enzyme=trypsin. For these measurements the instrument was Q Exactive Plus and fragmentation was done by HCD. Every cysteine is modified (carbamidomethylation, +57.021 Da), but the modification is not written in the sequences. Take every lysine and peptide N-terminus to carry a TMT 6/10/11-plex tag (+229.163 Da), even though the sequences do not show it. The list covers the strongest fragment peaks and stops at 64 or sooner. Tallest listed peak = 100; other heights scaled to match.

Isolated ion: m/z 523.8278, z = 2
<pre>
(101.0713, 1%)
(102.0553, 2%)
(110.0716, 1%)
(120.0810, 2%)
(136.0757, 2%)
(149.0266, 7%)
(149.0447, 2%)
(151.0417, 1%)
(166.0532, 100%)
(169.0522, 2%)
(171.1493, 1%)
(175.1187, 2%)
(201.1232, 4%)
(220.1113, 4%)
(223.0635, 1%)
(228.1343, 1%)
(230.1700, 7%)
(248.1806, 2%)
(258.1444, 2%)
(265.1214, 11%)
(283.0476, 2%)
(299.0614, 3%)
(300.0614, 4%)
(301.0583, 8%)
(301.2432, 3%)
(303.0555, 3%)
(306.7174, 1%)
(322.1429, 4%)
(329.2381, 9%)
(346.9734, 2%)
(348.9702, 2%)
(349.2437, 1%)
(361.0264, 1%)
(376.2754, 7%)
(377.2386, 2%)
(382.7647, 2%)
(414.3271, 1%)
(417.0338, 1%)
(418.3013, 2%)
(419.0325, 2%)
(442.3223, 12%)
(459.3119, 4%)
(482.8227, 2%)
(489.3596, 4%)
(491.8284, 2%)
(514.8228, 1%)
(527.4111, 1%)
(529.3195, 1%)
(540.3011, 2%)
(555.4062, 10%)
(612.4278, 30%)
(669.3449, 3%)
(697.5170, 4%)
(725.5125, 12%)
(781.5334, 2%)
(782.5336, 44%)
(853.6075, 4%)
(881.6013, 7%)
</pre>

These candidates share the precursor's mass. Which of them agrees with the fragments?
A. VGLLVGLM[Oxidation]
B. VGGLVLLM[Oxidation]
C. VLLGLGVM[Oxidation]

Best fit: C
For the b and y ions, the match counts are 4 for A, 3 for B and 10 for C.

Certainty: 99%
Peak identities: 102.0553: y1-64; 166.0532: y1; 201.1232: y2-64; 228.1343: int GLG; 230.1700: whole tag; 258.1444: y3-64; 265.1214: y2; 301.2432: a1; 322.1429: y3; 329.2381: b1; 414.3271: a2; 442.3223: b2; 491.8284: prec-64(2+); 514.8228: prec-18(2+); 527.4111: a3; 555.4062: b3; 612.4278: b4; 697.5170: a5; 725.5125: b5; 782.5336: b6; 853.6075: a7; 881.6013: b7